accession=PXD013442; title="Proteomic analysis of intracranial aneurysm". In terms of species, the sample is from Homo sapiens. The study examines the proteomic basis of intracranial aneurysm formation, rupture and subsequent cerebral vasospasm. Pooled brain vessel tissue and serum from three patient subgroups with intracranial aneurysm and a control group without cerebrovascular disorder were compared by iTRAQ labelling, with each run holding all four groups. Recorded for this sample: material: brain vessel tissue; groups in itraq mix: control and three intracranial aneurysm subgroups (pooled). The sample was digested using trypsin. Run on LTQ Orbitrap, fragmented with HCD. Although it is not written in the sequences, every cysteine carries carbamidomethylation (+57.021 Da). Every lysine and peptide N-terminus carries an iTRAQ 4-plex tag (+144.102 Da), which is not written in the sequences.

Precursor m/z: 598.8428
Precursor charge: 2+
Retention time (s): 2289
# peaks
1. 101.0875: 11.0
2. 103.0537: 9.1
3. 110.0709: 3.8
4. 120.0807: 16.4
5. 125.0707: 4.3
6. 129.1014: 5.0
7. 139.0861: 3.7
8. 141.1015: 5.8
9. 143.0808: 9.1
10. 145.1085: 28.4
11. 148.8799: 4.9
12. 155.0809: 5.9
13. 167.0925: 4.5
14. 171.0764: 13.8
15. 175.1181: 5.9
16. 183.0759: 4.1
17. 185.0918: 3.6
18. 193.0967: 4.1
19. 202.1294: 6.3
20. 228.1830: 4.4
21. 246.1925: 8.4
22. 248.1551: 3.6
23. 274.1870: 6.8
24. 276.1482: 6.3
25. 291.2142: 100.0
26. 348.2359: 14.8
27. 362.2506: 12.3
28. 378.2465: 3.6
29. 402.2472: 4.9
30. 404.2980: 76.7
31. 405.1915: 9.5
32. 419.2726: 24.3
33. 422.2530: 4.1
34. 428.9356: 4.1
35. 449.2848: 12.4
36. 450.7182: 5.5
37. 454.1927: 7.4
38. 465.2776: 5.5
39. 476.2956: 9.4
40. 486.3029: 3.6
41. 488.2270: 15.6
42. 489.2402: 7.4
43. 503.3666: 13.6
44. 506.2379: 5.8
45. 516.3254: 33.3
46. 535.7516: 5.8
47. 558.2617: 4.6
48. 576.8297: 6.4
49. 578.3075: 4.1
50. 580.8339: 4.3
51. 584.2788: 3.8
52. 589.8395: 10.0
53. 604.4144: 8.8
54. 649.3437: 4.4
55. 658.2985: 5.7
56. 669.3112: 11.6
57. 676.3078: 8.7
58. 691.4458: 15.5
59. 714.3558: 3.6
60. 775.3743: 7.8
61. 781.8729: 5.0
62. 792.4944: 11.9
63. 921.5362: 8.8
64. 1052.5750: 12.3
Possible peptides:
#1 METSTVLK: 0.99
PTMs: only the fixed ones
Chemical formula: C46[13C]6H93N11[15N]2O16S
Calculated mass: 1195.6726 Da
Error: -1.3 ppm
Bonds covered: 7 of 7
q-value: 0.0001
Measured neutral mass: 1195.671 Da
Annotated peaks: 291.2142 is y1 | 404.2980 is y2 | 145.1085 is intact tag | 488.2270 is b3-H2O | 691.4458 is y5 | 503.3666 is y3 | 792.4944 is y6 | 589.8395 is precursor-H2O^2 | 405.1915 is b2 | 921.5362 is y7 | 604.4144 is y4 | 676.3078 is b5-H2O | 775.3743 is b6-H2O | 274.1870 is y1-NH3 | 276.1482 is b1 | 506.2379 is b3 | 248.1551 is a1